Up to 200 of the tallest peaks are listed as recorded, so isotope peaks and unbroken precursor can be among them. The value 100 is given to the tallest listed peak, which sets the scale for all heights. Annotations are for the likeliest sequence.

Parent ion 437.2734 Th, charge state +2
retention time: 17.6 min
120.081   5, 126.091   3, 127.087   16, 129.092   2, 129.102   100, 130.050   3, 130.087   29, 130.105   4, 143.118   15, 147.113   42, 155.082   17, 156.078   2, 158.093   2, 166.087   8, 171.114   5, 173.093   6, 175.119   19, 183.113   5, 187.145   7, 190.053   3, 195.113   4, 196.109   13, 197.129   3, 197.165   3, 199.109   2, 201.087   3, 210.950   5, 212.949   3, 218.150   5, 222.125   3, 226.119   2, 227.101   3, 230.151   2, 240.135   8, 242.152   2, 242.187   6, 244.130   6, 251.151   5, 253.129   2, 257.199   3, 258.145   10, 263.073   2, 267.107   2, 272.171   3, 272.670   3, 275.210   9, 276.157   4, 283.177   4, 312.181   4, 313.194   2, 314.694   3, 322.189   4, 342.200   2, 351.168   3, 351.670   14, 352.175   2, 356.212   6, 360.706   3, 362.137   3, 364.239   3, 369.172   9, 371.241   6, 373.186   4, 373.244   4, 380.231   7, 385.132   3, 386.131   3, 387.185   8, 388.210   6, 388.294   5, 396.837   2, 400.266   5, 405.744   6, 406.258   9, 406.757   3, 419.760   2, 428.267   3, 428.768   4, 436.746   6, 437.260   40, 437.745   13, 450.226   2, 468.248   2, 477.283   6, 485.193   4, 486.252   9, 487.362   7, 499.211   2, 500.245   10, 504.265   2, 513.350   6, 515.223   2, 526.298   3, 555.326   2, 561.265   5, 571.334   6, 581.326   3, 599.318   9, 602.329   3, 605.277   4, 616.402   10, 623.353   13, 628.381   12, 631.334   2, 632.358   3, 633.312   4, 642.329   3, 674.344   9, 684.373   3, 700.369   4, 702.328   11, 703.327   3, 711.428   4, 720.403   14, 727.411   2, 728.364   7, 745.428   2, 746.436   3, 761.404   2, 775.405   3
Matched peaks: y1-H2O = 129.102, b1 = 130.050, y1-NH3 = 130.087, y1-H2O 13C = 130.105, y1 = 147.113, a2 = 230.151, b2-H2O = 240.135, y2-H2O = 257.199, b2 = 258.145, y2 = 275.210, internal EVL = 342.200, y6-NH3++ = 364.239, b3-H2O = 369.172, b3 = 387.185, y3 = 388.294, prec-H2O++ = 428.267, prec-NH3++ = 428.768, b4-H2O = 468.248, b4 = 486.252, y4 = 487.362, b5-H2O = 581.326, y5 = 616.402
Top candidate: [+27.9949]-TKEVLKK (prob. 0.85); else other (prob. 0.15)
Formula: C39H72N10O12
Calculated monoisotopic mass: 872.5331 Da
Bond coverage: 6 of 6
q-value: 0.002
Measured neutral mass: 872.532 Da

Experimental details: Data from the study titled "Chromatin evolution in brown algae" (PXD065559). Experimental condition: organism: Undaria pinnatifida; medium: Provasoli enriched seawater; extract: acid-extracted histones, in-gel trypsin digest; method: Orbitrap Astral, data-dependent acquisition. The protease used was trypsin. MS/MS fragmentation: HCD.